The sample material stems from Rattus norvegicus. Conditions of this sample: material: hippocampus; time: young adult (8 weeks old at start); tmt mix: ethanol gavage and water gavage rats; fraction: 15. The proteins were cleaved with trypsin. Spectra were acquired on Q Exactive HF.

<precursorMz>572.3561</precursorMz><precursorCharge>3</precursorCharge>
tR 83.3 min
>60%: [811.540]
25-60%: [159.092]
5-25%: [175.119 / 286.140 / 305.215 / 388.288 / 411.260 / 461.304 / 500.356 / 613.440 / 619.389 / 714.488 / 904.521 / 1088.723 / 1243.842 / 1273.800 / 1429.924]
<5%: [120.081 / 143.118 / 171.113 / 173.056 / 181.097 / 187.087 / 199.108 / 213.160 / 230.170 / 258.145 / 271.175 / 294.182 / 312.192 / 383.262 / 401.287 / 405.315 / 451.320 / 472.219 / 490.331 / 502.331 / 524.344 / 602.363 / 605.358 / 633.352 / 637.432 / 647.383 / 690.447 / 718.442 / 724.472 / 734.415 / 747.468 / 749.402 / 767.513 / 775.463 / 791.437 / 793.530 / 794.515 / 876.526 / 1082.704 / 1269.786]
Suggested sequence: DGIWK[+304.2071]PTLVILR
Posterior probability: 0.99
Competing matches: n/a
Modified residues: a TMTpro tag on K5; Calculated mass: 1714.0466 Da; Backbone bonds with an ion: 9 of 11; Protein: Actin-related protein 2/3 complex subunit 1A (Arpc1a, Q99PD4); Position in protein: 83-94; Neutral mass: 1714.046 Da; Order not fixed by the main ion series: D1-G2
Ions assigned:
  175.119 y1
  401.287 y3
  500.356 y4
  613.440 y5
  714.488 y6
  811.540 y7
  1243.842 y8
  1429.924 y9
  173.056 b2
  286.140 b3
  472.219 b4
  904.521 b5
  271.175 y2-NH3
  793.530 y7-H2O
  794.515 y7-NH3
  258.145 a3
  876.526 a5
  143.118 internal GI-CO
  171.113 internal GI
  181.097 internal PT-H2O
  199.108 internal PT
  213.160 internal LV
  294.182 internal PTL-H2O
  312.192 internal PTL
  411.260 internal PTLV
  524.344 internal PTLVI
  619.389 internal WK[+304.2071]
  637.432 internal PTLVIL
  159.092 imm W
  305.215 intact tag